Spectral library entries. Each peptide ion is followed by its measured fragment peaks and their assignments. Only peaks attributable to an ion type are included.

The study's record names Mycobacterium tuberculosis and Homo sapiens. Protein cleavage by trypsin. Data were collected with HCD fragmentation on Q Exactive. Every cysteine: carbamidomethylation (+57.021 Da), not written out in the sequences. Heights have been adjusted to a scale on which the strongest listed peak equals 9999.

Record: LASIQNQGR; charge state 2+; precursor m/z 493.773
101.071 ... 3013 (imm(Q))
112.087 ... 1739 (imm(R-NH3))
157.133 ... 7931 (a2)
158.091 ... 1601 (y1-NH3)
175.118 ... 8900 (y1)
185.129 ... 5024 (b2)
232.140 ... 893 (y2)
244.164 ... 1115 (a3)
254.148 ... 2010 (b3-H2O)
272.158 ... 1892 (b3)
474.244 ... 3660 (y4)
585.276 ... 2410 (y5-NH3)
602.299 ... 7568 (y5)
715.380 ... 2103 (y6)
802.416 ... 9999 (y7)
873.442 ... 3045 (y8)
ID confidence: 99%